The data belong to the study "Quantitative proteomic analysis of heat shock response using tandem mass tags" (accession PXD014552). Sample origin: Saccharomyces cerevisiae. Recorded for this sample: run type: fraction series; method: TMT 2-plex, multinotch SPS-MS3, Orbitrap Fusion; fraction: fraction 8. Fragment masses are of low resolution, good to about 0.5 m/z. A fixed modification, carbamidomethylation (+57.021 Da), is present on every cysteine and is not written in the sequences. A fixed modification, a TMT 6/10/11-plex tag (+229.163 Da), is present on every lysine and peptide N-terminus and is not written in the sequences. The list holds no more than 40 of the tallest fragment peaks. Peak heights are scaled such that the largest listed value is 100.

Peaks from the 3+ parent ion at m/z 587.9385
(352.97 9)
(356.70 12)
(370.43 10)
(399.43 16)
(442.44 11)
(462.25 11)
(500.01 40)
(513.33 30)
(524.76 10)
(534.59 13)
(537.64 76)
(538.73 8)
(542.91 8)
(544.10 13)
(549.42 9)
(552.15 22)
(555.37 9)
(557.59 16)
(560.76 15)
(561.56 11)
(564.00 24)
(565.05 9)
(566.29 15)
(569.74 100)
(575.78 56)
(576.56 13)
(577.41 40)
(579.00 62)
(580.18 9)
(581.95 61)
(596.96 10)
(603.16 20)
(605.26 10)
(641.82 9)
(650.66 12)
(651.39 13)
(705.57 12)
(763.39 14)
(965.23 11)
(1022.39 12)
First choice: NVCHGSDSVDSAER
How sure: 99%
Elemental formula: C66[13C]4H113N22[15N]O28S; Calculated mass: 1760.7951 Da; Bonds covered: 7 of 13; Protein: Nucleoside diphosphate kinase (YNK1, P36010); Position in protein: 116-129; Taxon: Saccharomyces cerevisiae; Residues the ladder does not order: N1-C3, S6-D7, S11-R14
Peak identities:
581.95  prec-18^3
577.41  y5
500.01  b7^2
603.16  b3
399.43  b5^2
763.39  y7
544.10  b8^2
650.66  b10^2
1022.39  y10
462.25  y4
641.82  b10-18^2